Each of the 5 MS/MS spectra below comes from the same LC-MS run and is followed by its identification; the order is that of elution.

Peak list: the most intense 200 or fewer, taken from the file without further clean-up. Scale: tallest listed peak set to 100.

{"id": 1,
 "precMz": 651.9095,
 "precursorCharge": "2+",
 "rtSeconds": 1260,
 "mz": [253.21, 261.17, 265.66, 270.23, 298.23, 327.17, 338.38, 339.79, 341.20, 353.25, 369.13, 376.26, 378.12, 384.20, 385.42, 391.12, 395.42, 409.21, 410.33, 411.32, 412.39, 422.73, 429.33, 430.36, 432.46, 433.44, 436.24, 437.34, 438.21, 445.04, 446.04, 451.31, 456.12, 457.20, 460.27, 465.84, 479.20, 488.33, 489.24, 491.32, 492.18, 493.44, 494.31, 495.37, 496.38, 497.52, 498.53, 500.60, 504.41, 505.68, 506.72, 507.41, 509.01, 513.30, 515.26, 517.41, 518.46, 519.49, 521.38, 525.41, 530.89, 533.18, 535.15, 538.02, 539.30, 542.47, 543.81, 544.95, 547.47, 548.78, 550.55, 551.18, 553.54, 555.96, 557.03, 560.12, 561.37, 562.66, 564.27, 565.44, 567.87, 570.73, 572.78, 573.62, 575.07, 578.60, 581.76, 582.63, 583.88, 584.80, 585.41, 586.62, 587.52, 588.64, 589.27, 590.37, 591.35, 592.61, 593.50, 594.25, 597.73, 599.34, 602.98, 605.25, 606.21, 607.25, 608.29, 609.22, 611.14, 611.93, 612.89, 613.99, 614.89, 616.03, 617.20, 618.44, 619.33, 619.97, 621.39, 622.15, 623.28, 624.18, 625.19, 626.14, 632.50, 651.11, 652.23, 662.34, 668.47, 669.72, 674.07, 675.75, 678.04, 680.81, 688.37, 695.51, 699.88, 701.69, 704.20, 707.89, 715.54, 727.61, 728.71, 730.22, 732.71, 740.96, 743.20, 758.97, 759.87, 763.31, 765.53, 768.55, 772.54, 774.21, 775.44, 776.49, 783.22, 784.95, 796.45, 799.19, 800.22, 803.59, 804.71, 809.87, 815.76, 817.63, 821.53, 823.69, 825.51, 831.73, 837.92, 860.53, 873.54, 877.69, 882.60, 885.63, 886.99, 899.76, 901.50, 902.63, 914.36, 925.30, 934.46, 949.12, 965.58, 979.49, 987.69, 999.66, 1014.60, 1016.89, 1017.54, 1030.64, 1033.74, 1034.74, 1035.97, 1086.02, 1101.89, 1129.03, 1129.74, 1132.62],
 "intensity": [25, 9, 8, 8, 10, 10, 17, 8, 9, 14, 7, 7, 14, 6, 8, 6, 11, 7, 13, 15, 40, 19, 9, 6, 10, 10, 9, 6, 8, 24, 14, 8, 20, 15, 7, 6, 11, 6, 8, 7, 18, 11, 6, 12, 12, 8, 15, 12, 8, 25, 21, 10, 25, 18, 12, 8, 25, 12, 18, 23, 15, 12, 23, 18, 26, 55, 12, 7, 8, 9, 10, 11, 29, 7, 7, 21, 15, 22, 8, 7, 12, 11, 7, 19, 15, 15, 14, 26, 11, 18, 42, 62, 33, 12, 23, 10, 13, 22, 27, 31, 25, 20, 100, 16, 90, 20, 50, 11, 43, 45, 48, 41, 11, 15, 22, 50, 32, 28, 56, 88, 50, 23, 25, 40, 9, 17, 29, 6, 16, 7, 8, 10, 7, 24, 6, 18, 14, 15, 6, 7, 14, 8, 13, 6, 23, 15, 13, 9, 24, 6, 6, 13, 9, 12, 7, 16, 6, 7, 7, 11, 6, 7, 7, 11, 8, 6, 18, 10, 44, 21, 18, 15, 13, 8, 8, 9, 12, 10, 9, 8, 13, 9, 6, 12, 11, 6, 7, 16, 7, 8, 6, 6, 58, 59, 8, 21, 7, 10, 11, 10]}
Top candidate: IRPLKGVHQVR (0.90)
Mass error: +0.0 ppm; Residues whose order the peaks leave open: I1-R2, P3-L4, G6-V7, Q9-R11
Ions assigned:
y4+: 539.30
y6+: 695.51
y7++: 412.39
y9+: 1033.74
b2+: 270.23
b5+: 608.29
b8+: 901.50
y3-H2O+: 384.20
b2-NH3+: 253.21
b5+ iso1: 609.22

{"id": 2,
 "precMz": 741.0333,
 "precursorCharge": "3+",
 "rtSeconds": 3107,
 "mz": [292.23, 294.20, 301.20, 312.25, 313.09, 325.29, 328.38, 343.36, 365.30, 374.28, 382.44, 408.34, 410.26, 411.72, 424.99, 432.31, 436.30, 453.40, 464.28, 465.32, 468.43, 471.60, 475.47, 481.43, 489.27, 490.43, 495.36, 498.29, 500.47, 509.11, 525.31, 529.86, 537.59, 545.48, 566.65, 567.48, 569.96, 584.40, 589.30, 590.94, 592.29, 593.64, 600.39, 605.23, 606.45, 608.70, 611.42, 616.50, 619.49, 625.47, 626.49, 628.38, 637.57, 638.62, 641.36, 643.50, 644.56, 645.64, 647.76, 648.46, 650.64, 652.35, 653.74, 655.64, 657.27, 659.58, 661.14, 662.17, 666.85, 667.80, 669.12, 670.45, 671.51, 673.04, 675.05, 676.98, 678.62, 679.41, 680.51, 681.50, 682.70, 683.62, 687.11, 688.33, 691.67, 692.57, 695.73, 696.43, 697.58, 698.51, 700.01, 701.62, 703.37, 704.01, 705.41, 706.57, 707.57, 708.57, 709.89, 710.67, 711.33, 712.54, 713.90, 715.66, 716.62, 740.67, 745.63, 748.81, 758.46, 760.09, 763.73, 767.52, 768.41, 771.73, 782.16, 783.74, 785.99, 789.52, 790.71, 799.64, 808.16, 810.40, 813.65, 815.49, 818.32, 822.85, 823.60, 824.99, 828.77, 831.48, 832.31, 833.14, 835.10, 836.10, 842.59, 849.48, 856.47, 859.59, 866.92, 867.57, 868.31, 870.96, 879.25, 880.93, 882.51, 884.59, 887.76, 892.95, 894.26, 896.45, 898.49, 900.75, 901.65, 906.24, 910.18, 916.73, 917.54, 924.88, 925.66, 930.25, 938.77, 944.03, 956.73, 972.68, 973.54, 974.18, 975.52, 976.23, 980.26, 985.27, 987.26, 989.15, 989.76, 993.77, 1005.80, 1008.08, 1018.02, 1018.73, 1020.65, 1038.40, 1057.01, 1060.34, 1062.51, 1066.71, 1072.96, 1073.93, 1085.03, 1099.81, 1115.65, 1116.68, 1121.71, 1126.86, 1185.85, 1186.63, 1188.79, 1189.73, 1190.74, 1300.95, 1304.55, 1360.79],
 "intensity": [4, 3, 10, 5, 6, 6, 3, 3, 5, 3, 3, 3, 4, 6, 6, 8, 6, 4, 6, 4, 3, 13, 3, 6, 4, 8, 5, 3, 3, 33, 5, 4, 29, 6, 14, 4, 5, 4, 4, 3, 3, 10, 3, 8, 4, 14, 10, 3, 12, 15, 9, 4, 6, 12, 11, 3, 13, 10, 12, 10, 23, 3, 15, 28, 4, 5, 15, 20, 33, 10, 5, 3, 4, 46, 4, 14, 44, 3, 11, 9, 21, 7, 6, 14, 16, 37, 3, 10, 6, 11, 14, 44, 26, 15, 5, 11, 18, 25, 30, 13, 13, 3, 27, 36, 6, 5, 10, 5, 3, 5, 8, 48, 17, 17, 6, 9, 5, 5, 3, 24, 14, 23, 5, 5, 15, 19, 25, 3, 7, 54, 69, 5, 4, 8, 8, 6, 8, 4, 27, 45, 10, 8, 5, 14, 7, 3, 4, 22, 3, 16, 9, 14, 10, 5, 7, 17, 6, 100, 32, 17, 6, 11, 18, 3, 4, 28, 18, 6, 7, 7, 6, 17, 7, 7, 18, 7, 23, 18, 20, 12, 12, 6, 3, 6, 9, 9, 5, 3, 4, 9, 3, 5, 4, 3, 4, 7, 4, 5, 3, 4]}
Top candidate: TSGQDAQSM(+15.99)NITAGKAVAEAVR (0.99)
Mass error: -1.1 ppm; Residues whose order the peaks leave open: T1-S2, G3-Q4, S8-M9, I11-A16, V17-R22
Ions assigned:
y6+: 644.56
y12++: 593.64
y13++: 650.64
y15++: 767.52
y16++: 831.48
y17++: 866.92
y18++: 924.88
y20+++: 678.62
b4+: 374.28
b5+: 489.27
b7+: 688.33

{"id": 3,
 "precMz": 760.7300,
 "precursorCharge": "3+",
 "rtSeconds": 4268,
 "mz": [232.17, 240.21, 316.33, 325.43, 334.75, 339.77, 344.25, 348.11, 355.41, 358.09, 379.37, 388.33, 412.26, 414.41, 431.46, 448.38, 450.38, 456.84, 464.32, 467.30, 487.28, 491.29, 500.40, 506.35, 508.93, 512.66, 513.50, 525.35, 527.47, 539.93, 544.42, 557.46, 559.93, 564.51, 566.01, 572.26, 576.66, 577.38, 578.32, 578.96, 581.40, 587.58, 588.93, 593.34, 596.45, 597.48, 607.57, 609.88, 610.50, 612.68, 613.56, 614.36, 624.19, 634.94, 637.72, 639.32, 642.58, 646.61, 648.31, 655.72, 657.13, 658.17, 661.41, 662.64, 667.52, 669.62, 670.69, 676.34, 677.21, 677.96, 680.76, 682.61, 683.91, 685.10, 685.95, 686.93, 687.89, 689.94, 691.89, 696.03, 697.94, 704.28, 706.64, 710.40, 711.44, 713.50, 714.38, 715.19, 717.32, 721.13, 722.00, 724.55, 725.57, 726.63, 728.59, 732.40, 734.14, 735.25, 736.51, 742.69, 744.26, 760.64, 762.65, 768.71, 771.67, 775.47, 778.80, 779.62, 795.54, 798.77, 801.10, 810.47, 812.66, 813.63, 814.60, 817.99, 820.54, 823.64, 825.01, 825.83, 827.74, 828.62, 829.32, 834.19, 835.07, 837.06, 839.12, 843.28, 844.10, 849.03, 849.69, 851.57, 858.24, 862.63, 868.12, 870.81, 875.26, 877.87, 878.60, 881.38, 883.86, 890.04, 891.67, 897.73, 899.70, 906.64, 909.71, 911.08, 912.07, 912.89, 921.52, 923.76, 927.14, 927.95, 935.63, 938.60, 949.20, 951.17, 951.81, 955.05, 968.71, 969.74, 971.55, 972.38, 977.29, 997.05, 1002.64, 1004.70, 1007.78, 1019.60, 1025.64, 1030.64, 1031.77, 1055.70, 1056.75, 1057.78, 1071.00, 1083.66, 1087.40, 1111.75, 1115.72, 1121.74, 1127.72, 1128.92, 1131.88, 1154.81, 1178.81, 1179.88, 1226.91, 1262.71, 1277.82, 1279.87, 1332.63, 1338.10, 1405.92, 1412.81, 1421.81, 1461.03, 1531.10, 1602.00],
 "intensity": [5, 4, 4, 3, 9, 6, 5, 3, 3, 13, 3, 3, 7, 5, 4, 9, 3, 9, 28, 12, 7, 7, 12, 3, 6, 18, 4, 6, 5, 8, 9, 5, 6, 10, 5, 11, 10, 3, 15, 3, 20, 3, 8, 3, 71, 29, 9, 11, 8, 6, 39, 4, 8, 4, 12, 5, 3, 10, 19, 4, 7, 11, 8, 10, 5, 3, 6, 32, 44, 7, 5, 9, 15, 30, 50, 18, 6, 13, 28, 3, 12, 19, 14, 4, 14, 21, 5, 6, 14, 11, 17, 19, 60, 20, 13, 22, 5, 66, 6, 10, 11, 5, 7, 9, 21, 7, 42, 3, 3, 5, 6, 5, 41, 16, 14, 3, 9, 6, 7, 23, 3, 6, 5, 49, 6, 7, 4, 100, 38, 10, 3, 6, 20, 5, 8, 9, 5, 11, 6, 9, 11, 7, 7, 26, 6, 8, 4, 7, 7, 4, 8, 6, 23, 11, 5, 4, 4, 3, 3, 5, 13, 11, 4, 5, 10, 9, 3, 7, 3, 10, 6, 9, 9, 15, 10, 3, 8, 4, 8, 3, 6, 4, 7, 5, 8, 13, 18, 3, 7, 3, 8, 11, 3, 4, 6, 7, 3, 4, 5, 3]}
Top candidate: ERSFGHLVVEASGVSEPGPVAR (0.90)
Mass error: +1.0 ppm; Residues whose order the peaks leave open: E1-F4, L7-V9, S12-V14, P17-R22
Ions assigned:
y6+: 596.45
y7+: 725.57
y8+: 812.66
y11+: 1055.70
y18++: 881.38
b5+: 577.38
b6++: 358.09
b9+: 1025.64
b10+: 1154.81
b11++: 613.56
b14++: 735.25
b15++: 778.80
b16++: 843.28
b16-H2O++: 834.19
y10+ or b19++: 968.71
y6+ iso1: 597.48
y7+ iso1: 726.63
y8+ iso1: 813.63
y11+ iso1: 1056.75

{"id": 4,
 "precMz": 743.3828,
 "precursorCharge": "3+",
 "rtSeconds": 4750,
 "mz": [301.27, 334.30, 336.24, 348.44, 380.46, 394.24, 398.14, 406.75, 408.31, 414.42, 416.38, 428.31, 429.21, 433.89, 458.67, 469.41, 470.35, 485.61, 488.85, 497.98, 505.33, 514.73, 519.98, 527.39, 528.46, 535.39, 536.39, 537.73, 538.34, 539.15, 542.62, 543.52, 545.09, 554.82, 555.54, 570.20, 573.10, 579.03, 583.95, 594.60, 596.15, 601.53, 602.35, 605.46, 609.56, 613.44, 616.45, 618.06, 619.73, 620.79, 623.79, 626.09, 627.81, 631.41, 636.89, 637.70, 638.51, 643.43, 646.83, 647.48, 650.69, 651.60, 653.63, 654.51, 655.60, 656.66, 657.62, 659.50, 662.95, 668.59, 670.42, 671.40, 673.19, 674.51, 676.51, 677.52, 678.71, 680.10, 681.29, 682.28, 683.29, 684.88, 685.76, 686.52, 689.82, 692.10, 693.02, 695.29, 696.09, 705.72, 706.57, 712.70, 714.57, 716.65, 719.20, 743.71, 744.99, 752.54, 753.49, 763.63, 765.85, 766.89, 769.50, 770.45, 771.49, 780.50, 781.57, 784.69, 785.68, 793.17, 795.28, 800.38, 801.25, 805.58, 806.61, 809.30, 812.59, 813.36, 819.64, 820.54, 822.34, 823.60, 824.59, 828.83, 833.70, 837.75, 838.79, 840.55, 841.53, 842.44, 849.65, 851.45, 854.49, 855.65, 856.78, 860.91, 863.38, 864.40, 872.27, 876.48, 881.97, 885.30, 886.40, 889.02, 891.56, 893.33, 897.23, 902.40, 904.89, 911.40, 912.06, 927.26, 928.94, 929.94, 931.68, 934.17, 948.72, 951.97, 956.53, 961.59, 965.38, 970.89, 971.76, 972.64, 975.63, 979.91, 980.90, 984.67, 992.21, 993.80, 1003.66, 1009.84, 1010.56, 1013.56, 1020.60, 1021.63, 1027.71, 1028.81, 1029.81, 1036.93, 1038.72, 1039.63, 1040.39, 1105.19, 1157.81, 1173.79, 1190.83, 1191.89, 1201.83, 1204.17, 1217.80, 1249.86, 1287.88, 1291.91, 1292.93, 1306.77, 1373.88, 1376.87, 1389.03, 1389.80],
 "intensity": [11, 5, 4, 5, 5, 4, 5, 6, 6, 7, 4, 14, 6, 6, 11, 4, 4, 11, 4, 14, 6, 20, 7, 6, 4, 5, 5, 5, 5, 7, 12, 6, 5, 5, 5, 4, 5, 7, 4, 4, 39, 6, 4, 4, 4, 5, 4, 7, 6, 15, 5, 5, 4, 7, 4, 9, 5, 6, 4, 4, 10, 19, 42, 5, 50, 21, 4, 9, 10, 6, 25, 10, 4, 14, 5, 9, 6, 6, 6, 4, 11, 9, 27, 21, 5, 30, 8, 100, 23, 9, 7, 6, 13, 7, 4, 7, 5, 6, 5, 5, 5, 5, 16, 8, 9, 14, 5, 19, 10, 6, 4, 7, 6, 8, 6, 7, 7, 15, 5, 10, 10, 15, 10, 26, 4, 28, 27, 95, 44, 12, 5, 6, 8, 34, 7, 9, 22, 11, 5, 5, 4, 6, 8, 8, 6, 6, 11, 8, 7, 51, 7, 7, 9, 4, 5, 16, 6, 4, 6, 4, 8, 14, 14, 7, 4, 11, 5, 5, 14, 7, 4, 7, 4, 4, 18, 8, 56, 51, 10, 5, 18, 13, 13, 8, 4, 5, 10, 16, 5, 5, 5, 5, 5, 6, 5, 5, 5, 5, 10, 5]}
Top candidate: GVNHFDVAPTYGDAELKLGPK (0.99)
Mass error: -0.3 ppm; Residues whose order the peaks leave open: G1-N3, G12-D13, G19-K21
Ions assigned:
y3+: 301.27
y4+: 414.42
y5+: 542.62
y6+: 655.60
y7+: 784.69
y8+: 855.65
y10+: 1027.71
y11+: 1190.83
y11++: 596.15
y12+: 1291.91
y13++: 695.29
y16++: 837.75
y17++: 911.40
y18++: 979.91
y18+++: 653.63
b4+: 408.31
b6+: 670.42
b7+: 769.50
b8+: 840.55
b10+: 1038.72
b10-H2O+: 1020.60
y5+ iso1: 543.52
y6+ iso1: 656.66
b6+ iso1: 671.40
b7+ iso1: 770.45
y7+ iso1: 785.68
b8+ iso1: 841.53
y8+ iso1: 856.78
b10-H2O+ iso1: 1021.63
b10+ iso1: 1039.63
y12+ iso1: 1292.93

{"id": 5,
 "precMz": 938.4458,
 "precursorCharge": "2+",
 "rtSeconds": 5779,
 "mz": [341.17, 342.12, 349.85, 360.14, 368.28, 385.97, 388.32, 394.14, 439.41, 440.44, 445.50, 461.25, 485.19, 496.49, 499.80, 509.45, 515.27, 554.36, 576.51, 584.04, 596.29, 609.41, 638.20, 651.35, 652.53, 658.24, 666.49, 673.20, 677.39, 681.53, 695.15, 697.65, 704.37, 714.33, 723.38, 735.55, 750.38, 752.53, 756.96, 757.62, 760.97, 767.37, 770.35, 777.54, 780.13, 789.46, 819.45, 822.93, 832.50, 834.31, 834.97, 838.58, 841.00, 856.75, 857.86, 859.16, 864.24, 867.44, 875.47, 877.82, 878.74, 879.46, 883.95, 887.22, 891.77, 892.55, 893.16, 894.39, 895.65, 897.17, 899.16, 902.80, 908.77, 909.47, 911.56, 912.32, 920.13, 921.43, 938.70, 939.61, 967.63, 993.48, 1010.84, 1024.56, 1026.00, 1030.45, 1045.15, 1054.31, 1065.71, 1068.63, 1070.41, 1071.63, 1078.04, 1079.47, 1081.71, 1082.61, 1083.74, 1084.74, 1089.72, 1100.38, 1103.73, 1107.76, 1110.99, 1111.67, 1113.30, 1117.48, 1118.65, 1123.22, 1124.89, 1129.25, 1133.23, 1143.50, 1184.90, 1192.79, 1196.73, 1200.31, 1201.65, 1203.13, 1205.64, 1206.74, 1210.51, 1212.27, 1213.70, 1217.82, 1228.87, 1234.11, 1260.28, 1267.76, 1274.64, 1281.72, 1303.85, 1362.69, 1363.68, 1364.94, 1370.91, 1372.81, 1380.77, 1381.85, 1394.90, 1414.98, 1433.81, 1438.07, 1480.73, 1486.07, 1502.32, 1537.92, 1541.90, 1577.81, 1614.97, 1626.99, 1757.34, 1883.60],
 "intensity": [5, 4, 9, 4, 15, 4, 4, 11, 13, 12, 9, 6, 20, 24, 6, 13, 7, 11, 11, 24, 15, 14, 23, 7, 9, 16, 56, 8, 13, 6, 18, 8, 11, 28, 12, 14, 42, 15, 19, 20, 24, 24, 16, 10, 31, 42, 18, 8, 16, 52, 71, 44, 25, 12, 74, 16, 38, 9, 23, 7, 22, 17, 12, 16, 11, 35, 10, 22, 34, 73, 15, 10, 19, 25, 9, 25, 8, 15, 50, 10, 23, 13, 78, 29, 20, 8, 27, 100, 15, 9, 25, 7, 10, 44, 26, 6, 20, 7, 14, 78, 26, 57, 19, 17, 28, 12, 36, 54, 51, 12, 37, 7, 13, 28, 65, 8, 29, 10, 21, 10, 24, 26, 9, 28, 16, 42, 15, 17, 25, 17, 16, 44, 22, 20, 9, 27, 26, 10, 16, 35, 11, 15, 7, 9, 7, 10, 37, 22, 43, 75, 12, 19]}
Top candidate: AGAVYDAFNEATGLGYTR (0.99)
Mass error: -1.5 ppm; Residues whose order the peaks leave open: A1-V4, D6-F8, Y16-R18
Ions assigned:
y3+: 439.41
y5+: 609.41
y6+: 666.49
y7+: 767.37
y8+: 838.58
y9+: 967.63
y10+: 1081.71
y13+: 1414.98
y14+: 1577.81
y14++: 789.46
b9+: 909.47
b12+: 1210.51
b14+: 1380.77
b14-H2O+: 1362.69
y10+ iso1: 1082.61
b14-H2O+ iso1: 1363.68
b14+ iso1: 1381.85

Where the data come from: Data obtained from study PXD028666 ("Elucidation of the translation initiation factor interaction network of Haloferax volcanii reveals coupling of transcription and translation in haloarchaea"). organism=Haloferax volcanii. The study maps the protein-protein interaction network of archaeal translation initiation factors and RNA polymerase subunits in Haloferax volcanii. N-terminally His6-tagged baits were overproduced in deletion or wild-type strains, affinity isolated under high salt, and co-isolated proteins identified by LC-MS/MS, with DHFR-overproducing and empty-vector strains as negative controls, in three biological replicates. Recorded for this sample: material: cytoplasmic extract, nickel affinity eluate; extract: His6-tag co-affinity isolation, tryptic digest. Protein digestion was performed with trypsin. Fragmentation: CID; instrument: LTQ Orbitrap Velos. Fragment m/z values are accurate only to about 0.5.